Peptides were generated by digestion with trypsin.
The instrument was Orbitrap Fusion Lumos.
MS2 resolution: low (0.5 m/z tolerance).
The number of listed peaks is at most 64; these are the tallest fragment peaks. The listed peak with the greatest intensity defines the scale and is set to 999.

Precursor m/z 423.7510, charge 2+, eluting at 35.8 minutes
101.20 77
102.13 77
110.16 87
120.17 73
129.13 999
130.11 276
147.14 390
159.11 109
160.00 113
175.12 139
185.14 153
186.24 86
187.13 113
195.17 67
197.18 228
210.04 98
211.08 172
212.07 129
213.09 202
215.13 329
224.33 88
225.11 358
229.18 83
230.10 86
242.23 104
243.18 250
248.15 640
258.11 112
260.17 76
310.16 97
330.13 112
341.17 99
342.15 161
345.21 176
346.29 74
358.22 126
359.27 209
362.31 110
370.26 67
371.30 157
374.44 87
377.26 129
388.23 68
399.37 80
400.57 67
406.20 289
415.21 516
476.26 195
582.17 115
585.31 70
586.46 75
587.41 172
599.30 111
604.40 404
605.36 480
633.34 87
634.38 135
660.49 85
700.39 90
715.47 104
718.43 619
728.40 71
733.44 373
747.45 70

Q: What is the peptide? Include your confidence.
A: {"KLEVETK": "very strong, 99%"}

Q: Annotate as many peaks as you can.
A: {"y1": 147.14, "y2": 248.15, "y3": 377.26, "y4": 476.26, "y5": 605.36, "y6": 718.43, "b2": 242.23, "b3": 371.30, "b5": 599.30, "b6": 700.39, "y1-H2O": 129.13, "b2-NH3": 225.11, "a1": 101.20, "prec-H2O++": 415.21}

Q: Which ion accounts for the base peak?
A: The peak at m/z 129.13 is the ion y1-H2O, which here means the last residue (K), charge 1+ after loss of water.